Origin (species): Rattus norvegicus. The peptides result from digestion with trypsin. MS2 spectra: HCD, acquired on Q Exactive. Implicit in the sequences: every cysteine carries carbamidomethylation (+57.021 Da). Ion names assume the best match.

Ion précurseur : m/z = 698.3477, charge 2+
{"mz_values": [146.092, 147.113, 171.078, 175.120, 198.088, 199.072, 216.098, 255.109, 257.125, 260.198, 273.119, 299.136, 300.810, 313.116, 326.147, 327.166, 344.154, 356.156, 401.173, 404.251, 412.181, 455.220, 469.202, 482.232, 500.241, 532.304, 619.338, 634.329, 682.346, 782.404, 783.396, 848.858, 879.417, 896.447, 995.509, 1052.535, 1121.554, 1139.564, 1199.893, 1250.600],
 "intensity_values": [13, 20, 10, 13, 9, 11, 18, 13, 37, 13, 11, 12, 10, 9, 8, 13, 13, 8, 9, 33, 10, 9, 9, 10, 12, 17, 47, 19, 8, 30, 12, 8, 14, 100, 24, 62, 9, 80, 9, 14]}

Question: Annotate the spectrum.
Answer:
y1: 147.113
y2: 260.198
y4: 404.251
y5: 532.304
y6: 619.338
y7: 782.404
y8: 896.447
y9: 995.509
y10: 1052.535
y11: 1139.564
y12++: 634.329
b3: 257.125
b4: 344.154
b5: 401.173
b6: 500.241
y8-NH3: 879.417
y11-H2O: 1121.554
y12-NH3: 1250.600
b4-H2O: 326.147
b6-H2O: 482.232
int(QS-H2O): 198.088
int(QS): 216.098
int(QSG-H2O): 255.109
int(QSG): 273.119

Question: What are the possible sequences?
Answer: GAQSGVNYSQGSLK
Confidence in the match: 99%

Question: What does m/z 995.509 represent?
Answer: m/z 995.509 corresponds to y9, i.e. the last 9 residues (VNYSQGSLK), charge 1+.

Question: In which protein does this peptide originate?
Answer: Quinone oxidoreductase-like protein 2 (B0BNC9), residues 209 to 222; the same sequence is also encoded elsewhere (other genes: 1).

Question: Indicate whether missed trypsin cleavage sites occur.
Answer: No.